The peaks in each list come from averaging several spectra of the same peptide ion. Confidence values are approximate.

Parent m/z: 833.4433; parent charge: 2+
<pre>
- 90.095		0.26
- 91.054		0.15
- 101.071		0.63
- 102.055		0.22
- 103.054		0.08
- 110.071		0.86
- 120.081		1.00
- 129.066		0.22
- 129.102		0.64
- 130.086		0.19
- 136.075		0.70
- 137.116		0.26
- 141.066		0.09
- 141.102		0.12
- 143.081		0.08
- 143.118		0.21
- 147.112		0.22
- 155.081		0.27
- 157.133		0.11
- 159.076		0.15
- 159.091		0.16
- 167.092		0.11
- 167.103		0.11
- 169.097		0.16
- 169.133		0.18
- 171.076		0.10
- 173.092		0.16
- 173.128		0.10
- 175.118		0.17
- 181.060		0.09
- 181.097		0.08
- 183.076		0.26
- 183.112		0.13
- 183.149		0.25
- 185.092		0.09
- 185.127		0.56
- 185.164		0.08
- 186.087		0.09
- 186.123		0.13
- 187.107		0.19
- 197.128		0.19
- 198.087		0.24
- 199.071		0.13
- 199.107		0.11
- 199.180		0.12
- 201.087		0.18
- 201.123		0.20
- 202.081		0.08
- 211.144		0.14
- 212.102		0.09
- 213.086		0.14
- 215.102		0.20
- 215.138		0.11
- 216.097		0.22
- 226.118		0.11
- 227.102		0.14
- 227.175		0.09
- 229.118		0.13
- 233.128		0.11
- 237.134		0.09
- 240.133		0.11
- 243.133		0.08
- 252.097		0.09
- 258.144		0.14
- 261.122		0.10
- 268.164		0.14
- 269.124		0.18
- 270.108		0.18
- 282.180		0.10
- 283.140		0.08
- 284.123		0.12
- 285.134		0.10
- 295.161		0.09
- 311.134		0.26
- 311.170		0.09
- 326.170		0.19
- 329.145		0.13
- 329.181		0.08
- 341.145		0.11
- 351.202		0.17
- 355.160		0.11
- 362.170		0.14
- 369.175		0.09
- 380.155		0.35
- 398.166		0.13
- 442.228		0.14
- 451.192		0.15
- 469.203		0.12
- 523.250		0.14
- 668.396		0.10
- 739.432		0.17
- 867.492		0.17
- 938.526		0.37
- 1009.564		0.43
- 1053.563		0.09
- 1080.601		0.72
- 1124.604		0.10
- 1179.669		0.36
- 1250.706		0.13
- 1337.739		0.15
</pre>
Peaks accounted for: 101.071 = imm. Q, 102.055 = a1, 173.092 = a2, 183.076 = b2-H2O, 185.127 = y1, 201.087 = b2, 240.133 = int SAV-H2O, 258.144 = int SAV, 311.134 = b3-H2O, 329.145 = b3, 329.181 = int SAVA, 398.166 = b4-H2O, 442.228 = y3, 469.203 = b5-H2O, 668.396 = y5, 739.432 = y6, 867.492 = y7, 938.526 = y8, 1009.564 = y9, 1080.601 = y10, 1179.669 = y11, 1250.706 = y12, 1337.739 = y13
Shortlist:
1. EAQSAVAAAQALLEQR[Label:13C(6)15N(4)]: 99%
Mods: a heavy SILAC label on R16; Elemental formula: C63[13C]6H118N18[15N]4O25; Monoisotopic mass: 1664.8721 Da; Share of listed intensity explained: 30%; Protein: Uncharacterized protein YhiI (yhiI, P37626); Residues: 96-111; Protein's organism: Escherichia coli; Residues the ladder does not order: E1-A2, E14-Q15

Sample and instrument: Organism(s): Escherichia coli. Peptides were fragmented with HCD.